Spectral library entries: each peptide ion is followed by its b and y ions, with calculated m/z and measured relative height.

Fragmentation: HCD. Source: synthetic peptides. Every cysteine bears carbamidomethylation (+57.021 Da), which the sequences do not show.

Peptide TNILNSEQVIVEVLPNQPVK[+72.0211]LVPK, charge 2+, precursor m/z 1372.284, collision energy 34
(147.113, 25) "y1",(216.098, 57) "b2",(244.166, 51) "y2",(329.182, 56) "b3",(343.234, 11) "y3",(442.266, 19) "b4"
(772.384, 16) "b7",(852.555, 31) "y7",(900.442, 17) "b8",(999.511, 44) "b9",(1191.710, 100) "y10",(1304.794, 45) "y11"
(1631.973, 31) "y14"

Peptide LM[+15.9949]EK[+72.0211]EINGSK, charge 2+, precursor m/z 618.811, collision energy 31
(147.113, 63) "y1",(234.145, 11) "y2",(261.127, 42) "b2",(291.166, 22) "y3",(390.169, 6) "b3",(405.209, 40) "y4"
(424.230, 1) "y7(2+)",(488.751, 6) "y8(2+)",(518.293, 14) "y5",(562.269, 15) "y9(2+)",(647.336, 38) "y6",(719.328, 5) "b5"
(832.412, 6) "b6",(847.452, 29) "y7",(976.495, 100) "y8",(1003.477, 3) "b8",(1123.530, 7) "y9"

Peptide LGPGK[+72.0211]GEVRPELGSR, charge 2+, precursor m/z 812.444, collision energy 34
(171.113, 7) "b2",(175.119, 63) "y1",(262.151, 9) "y2",(319.172, 15) "y3",(325.187, 5) "b4",(432.257, 100) "y4"
(457.264, 40) "y8(2+)",(525.303, 18) "b5",(550.296, 10) "y10(2+)",(582.325, 7) "b6",(596.820, 12) "b11(2+)",(650.354, 6) "y11(2+)"
(658.352, 93) "y6",(711.367, 18) "b7",(725.388, 5) "b14(2+)",(727.392, 70) "y13(2+)",(755.902, 45) "y14(2+)",(810.436, 15) "b8"
(814.453, 5) "y7",(913.521, 25) "y8",(966.537, 45) "b9",(1099.585, 12) "y10",(1192.632, 79) "b11",(1305.716, 9) "b12"
(1362.738, 7) "b13",(1449.770, 32) "b14"

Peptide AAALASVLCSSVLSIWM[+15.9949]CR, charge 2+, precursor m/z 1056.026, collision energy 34
(143.081, 17) "b2",(175.119, 100) "y1",(214.119, 35) "b3",(327.203, 26) "b4",(485.272, 18) "b6"

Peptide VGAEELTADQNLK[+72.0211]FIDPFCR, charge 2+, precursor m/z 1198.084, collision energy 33
(157.097, 49) "b2",(175.119, 100) "y1",(228.134, 62) "b3",(357.177, 76) "b4",(486.219, 44) "b5",(599.304, 27) "b6"
(700.351, 36) "b7"

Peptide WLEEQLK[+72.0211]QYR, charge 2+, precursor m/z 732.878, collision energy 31
(175.119, 50) "y1",(300.171, 51) "b2",(338.182, 28) "y2",(390.224, 2) "y5(2+)",(429.213, 20) "b3",(466.241, 40) "y3"
(518.775, 2) "y7(2+)",(558.256, 12) "b4",(639.838, 1) "y9(2+)",(645.822, 2) "b9(2+)",(666.357, 46) "y4",(686.314, 7) "b5"
(779.441, 36) "y5",(799.398, 2) "b6",(907.500, 31) "y6",(1036.542, 47) "y7",(1127.573, 1) "b8",(1165.585, 100) "y8"
(1278.669, 31) "y9"

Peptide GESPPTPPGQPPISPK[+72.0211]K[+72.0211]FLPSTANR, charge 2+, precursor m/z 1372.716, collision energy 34
(175.119, 32) "y1",(569.257, 9) "b6",(645.331, 49) "y6",(758.416, 11) "y7",(898.999, 42) "y15(2+)",(948.442, 15) "b10"
(1088.592, 100) "y19(2+)",(1236.168, 43) "y22(2+)",(1402.769, 29) "y11",(1489.801, 20) "y12",(1796.990, 61) "y15"

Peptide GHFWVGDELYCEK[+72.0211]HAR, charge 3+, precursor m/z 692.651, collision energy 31
(175.119, 48) "y1",(192.111, 5) "y3(2+)",(195.088, 100) "b2",(246.156, 17) "y2",(292.169, 4) "y4(2+)",(342.156, 41) "b3"
(342.666, 3) "b6(2+)",(383.215, 29) "y3",(436.706, 1) "y6(2+)",(464.701, 2) "b8(2+)",(528.235, 12) "b4",(583.331, 27) "y4"
(602.775, 3) "b10(2+)",(627.304, 10) "b5",(684.325, 12) "b6",(712.374, 14) "y5",(725.325, 2) "y11(2+)",(774.859, 2) "y12(2+)"
(799.352, 7) "b7",(928.395, 22) "b8",(1035.468, 2) "y7",(1041.479, 6) "b9",(1449.643, 1) "y11"

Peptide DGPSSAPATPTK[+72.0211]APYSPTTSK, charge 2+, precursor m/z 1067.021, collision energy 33
(147.113, 5) "y1",(270.108, 10) "b3",(335.193, 8) "y3",(515.210, 13) "b6",(533.293, 30) "y5",(620.325, 24) "y6"
(675.351, 10) "y12(2+)",(809.920, 10) "y15(2+)",(880.441, 100) "y8",(951.478, 35) "y9",(1151.594, 9) "y10",(1349.695, 56) "y12"
(1450.742, 12) "y13",(1618.832, 54) "y15"

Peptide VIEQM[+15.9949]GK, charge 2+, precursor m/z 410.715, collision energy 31
(147.113, 1) "y1",(204.134, 3) "y2",(213.160, 31) "b2",(304.639, 1) "y5(2+)",(342.202, 1) "b3",(351.170, 12) "y3"
(361.181, 10) "y6(2+)",(470.261, 1) "b4",(479.228, 13) "y4",(608.271, 100) "y5",(617.296, 1) "b5",(674.318, 1) "b6"
(721.355, 36) "y6"

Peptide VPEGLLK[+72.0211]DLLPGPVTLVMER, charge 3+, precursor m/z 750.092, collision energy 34
(175.119, 9) "y1",(197.128, 7) "b2",(304.162, 2) "y2",(405.242, 3) "b7(2+)",(435.202, 4) "y3",(462.755, 2) "b8(2+)"
(472.765, 14) "y8(2+)",(496.277, 6) "b5",(501.276, 1) "y9(2+)",(534.270, 12) "y4",(549.802, 26) "y10(2+)",(609.361, 10) "b6"
(647.354, 10) "y5",(748.402, 33) "y6",(809.477, 4) "b7",(847.471, 9) "y7",(924.504, 36) "b8",(944.523, 18) "y8"
(1001.545, 27) "y9",(1037.579, 20) "b19(2+)",(1037.588, 20) "b9",(1098.598, 100) "y10",(1150.672, 6) "b10"

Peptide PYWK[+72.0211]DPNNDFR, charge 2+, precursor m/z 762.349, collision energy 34
(175.119, 17) "y1",(261.123, 23) "b2",(322.187, 28) "y2",(447.203, 9) "b3",(632.291, 2) "y9(2+)",(647.319, 3) "b4"
(665.300, 2) "y5",(762.346, 100) "b5",(762.353, 100) "y6",(877.380, 16) "y7",(1077.496, 20) "y8",(1263.575, 20) "y9"
(1426.639, 6) "y10"

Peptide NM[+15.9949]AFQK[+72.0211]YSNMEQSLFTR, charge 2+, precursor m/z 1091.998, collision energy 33
(175.119, 52) "y1",(262.086, 100) "b2",(276.167, 19) "y2",(333.123, 73) "b3",(423.235, 22) "y3",(480.191, 14) "b4"
(608.250, 7) "b5",(623.351, 20) "y5",(751.410, 28) "y6",(880.452, 24) "y7",(1011.493, 17) "y8",(1125.536, 23) "y9"
(1212.568, 87) "y10",(1375.631, 94) "y11",(1575.747, 53) "y12",(1703.806, 21) "y13",(1850.874, 10) "y14",(1921.911, 12) "y15"